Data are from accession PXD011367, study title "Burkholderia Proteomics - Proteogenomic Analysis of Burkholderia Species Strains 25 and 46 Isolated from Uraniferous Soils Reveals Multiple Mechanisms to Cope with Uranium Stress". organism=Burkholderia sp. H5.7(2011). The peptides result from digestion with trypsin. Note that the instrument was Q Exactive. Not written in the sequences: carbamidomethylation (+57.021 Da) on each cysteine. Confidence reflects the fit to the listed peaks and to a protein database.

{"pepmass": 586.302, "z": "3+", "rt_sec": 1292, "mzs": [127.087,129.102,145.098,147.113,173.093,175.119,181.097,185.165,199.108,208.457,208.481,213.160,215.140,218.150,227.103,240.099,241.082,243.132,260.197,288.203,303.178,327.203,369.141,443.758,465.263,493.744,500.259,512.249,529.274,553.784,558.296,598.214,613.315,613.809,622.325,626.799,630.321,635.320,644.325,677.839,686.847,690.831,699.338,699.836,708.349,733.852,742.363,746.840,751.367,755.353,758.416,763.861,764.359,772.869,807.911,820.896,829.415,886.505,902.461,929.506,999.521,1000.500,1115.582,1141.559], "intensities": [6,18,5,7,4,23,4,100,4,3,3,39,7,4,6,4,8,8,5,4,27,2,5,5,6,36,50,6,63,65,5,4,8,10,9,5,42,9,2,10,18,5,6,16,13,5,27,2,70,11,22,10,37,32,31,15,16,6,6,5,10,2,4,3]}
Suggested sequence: unknown
Neutral mass: 1755.884 Da